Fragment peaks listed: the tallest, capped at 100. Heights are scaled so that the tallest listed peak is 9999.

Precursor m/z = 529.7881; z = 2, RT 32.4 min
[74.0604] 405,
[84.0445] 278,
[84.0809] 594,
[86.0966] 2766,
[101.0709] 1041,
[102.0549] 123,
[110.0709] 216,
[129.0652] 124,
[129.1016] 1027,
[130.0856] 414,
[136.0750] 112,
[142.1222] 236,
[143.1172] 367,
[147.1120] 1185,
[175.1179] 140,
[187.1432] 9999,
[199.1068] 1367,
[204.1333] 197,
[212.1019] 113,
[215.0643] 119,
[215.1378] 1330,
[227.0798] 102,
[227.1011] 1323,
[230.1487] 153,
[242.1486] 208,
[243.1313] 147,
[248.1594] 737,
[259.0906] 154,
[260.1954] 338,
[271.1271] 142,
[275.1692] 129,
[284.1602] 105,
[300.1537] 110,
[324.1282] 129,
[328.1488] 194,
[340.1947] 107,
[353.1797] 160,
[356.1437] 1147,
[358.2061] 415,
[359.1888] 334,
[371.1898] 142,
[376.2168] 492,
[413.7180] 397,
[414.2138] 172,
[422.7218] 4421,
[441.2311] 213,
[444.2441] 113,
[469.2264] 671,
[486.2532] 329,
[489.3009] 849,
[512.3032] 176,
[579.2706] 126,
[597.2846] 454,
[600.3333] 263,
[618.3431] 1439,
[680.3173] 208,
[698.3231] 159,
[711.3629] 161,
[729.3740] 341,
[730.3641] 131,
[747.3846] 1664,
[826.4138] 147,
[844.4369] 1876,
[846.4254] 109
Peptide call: TLPEELQTK (near certain)
Mods: none; Formula: C46H79N11O17; Share of listed intensity explained: 89%; Backbone bonds with an ion: 7 of 8; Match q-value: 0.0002; Protein match: Uncharacterized protein (NITMOv2_2441, A0A0K2GDA6); Taxon: Nitrospira moscoviensis; Neutral mass: 1057.562 Da; Order taken from the database: T1-L2
Interpreted peaks:
y1 147.11
y2 248.16
y3 376.22
y4 489.30
y5 618.34
y6 747.38
y7 844.44
y7++ 422.72
b2 215.14
b4 441.23
y1-H2O 129.10
y1-NH3 130.09
y2-H2O 230.15
y3-H2O 358.21
y3-NH3 359.19
y5-H2O 600.33
y6-H2O 729.37
y6-NH3 730.36
y7-H2O++ 413.72
a1 74.06
a2 187.14
internal PE-CO 199.11
internal PE 227.10
internal LQ 242.15
internal EL 243.13
internal EE 259.09
internal ELQ-H2O 353.18
internal PEE 356.14
internal ELQ 371.19
internal LPEE 469.23
internal PEELQ 597.28
immonium E-H2O 84.04
immonium K-NH3 84.08
immonium L/I 86.10
immonium Q 101.07
immonium E 102.05

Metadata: Sampled organism(s): Nitrospira moscoviensis. Protease: trypsin. Which instrument? Q Exactive.